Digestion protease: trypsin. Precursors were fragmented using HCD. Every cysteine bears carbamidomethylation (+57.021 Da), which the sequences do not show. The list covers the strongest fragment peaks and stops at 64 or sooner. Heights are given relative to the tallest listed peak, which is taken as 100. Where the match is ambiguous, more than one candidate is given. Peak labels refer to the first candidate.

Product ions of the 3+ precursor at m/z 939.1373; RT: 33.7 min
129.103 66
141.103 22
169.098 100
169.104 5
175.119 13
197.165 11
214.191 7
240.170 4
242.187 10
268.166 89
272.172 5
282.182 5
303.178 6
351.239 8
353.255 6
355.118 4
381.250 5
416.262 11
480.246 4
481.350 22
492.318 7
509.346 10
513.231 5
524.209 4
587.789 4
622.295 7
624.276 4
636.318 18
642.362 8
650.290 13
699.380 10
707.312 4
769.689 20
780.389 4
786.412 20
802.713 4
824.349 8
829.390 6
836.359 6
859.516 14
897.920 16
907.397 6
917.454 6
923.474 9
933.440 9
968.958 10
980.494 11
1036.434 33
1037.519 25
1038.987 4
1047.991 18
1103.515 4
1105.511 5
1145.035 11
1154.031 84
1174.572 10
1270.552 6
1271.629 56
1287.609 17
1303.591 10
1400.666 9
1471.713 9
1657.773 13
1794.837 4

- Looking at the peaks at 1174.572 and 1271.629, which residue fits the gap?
  The gap comes to 97.057. The residue that fits is proline (P), residue mass 97.053.

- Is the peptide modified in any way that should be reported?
  Yes, it bears deamidation on N7.

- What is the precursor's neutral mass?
  The m/z less the proton mass (1.00728), all multiplied by 3, is 2814.390 Da.

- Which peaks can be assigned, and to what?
  int(PA) 169.098
int(PAV) 268.166
y23^2 1154.031
y12 1271.629
y10 1037.519
int(PA-28) 141.103
a5 481.350
y7 786.412
y21^2 1047.991
y12^2 636.318
y26^2 1287.609
y17^2 897.920
y1 175.119
y16 1657.773
y23-18^2 1145.035
y9 980.494
y3 416.262
b5 509.346
b2 242.187
y6 699.380
y11 1174.572
y19^2 968.958
y18^2 933.440
y14 1471.713
y13 1400.666
y8 923.474
y5 642.362
a2 214.191
b5-17 492.318
y16^2 829.390
y2 303.178
y22^2 1105.511
int(PN(deam)GTAA) 513.231
int(IPA) 282.182
int(IPAV) 381.250
y17 1794.837
int(PAVPN(deam)) 480.246
y21-18^2 1038.987
y11^2 587.789

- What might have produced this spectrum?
  KIPAVPN(deam)GTAAHGEAEPHGGHSGPELQR
Probability correct: 99%

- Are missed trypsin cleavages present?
  1; cleavage was missed after K1.